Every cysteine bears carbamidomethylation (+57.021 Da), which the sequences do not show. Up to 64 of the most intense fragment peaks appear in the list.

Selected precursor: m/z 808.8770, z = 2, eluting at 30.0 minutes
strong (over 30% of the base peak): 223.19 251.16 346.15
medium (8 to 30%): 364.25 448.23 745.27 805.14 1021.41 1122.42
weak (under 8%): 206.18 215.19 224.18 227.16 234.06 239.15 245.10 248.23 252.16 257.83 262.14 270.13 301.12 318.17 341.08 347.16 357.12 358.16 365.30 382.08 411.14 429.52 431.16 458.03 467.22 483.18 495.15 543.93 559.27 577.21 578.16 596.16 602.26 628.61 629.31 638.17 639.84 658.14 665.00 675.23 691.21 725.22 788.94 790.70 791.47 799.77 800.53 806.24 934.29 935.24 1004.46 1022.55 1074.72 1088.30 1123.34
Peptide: HLIMTSENNEWSR
Conf.: 0.99
PTMs: none
Calculated mass: 1615.7413 Da
Matched intensity: 75%
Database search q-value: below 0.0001
From protein: Uncharacterized protein YbdN (ybdN, O31436)
Protein positions: 217-229
Protein's organism: Bacillus subtilis
Precursor neutral mass: 1615.739 Da
Order not fixed by the main ion series: H1-L2, S12-R13
Annotated peaks: a(2) at 223.19, b(2)-NH3 at 234.06, y(2)-NH3 at 245.10, b(2) at 251.16, y(2) at 262.14, b(3)-H2O at 346.15, b(3) at 364.25, b(3) isotope at 365.30, y(3)-NH3 at 431.16, y(3) at 448.23, a(4) at 467.22, b(4) at 495.15, y(4)-H2O at 559.27, y(4) at 577.21, y(6) at 805.14, y(6) isotope at 806.24, y(7) at 934.29, y(7) isotope at 935.24, y(8) at 1021.41, y(9) at 1122.42, y(9) isotope at 1123.34

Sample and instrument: Organism: Bacillus subtilis subsp. subtilis NCIB 3610 = ATCC 6051 = DSM 10. Sample conditions: strain: NCIB 3610; material: pellicle biofilm cells; time: 28 h. Digestion: trypsin. Fragmentation used: HCD. Fragment masses are of low resolution, good to about 0.5 m/z.